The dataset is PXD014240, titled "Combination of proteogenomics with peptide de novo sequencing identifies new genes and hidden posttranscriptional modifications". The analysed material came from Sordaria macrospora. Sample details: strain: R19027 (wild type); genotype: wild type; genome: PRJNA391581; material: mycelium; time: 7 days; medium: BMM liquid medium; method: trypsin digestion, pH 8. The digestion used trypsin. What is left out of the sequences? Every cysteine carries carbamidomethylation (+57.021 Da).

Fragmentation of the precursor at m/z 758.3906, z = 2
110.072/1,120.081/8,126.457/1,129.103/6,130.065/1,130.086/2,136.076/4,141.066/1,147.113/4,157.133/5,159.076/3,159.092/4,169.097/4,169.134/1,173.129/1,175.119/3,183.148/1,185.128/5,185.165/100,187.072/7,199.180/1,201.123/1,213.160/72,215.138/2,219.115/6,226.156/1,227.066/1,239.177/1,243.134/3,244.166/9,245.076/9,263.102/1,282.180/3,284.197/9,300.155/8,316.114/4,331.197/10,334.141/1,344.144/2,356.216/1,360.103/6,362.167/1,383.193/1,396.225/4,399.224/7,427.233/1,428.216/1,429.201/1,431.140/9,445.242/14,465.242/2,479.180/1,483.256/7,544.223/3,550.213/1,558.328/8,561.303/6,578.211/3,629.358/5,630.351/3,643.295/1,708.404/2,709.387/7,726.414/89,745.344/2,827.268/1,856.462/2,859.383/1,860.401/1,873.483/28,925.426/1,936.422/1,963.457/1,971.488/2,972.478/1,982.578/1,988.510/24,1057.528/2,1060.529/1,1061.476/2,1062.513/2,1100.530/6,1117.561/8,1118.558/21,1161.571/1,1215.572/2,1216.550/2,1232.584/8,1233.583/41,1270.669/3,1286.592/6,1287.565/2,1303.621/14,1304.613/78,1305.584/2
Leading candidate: VLADEDFPALNSPK
Match probability: 99%
Mods: none
Molecular formula: C68H106N16O23
Monoisotopic mass: 1514.7617 Da
Precursor error: +3.3 ppm
Explained intensity: 70%
Cleavages seen: 12 of 13
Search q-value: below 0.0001
Source protein: General negative regulator of transcription subunit 4 (SMACR_00657, A0A8S9A001)
Organism: Sordaria macrospora
Neutral mass: 1514.767 Da
Order taken from the database: V1-L2
Fragment assignments:
mz,ion
120.081,imm F
129.103,y1-H2O
130.086,y1-NH3
147.113,y1
157.133,internal LA-CO
159.076,internal AD-CO
169.097,internal PA
185.128,internal LA
185.165,a2
187.072,internal AD
213.160,b2
226.156,y2-H2O
227.066,internal DE-H2O
244.166,y2
245.076,internal DE
263.102,internal DF
282.180,internal PAL
284.197,b3
300.155,internal LAD
316.114,internal ADE
331.197,y3
360.103,internal DED
396.225,internal PALN
399.224,b4
427.233,y4-H2O
428.216,y4-NH3
429.201,internal LADE
431.140,internal ADED
445.242,y4
483.256,internal PALNS
558.328,y5
629.358,y6
643.295,b6
708.404,y7-H2O
709.387,y7-NH3
726.414,y7
856.462,y8-NH3
873.483,y8
971.488,y9-NH3
988.510,y9
1100.530,y10-NH3
1117.561,y10
1232.584,y11
1286.592,y12-NH3
1303.621,y12